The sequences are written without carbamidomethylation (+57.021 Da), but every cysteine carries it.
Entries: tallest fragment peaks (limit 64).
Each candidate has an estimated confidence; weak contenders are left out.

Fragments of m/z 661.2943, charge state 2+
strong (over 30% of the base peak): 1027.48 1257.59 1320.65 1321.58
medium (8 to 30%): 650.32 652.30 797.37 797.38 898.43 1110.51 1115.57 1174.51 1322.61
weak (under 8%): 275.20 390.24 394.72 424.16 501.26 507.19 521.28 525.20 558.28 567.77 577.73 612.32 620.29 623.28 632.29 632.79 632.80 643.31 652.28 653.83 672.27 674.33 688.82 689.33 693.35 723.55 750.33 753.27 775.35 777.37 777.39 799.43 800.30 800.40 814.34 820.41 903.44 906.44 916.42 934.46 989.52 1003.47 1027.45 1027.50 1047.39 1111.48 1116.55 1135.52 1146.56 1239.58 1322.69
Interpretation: FM[+15.9949]ETFEMDKK [99%]
Chemical formula: C58H88N12O19S2; Calculated monoisotopic mass: 1320.5730 Da; Explained intensity: 44%; Bonds covered: 8 of 9; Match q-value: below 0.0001; Measured neutral mass: 1320.574 Da; Residues whose order the peaks leave open: none
Fragment assignments: y2 275.20, y3 390.24, b3 424.16, b4-H2O 507.19, y4 521.28, b4 525.20, y5 650.32, precursor-H2O^2+ 652.28, b5 672.27, y6 797.38, y7 898.43, y8 1027.48, b8 1047.39, y9-CH4SO 1110.51, b9-CH4SO 1111.48, y9 1174.51, precursor 1321.58

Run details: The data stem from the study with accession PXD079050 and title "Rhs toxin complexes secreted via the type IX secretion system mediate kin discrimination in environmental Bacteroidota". Sample from Chryseobacterium nematophagum. Conditions of this sample: material: culture supernatant (secreted proteins); time: overnight culture; extract: TCA precipitation. Digestion protease: trypsin. Instrument | timsTOF HT.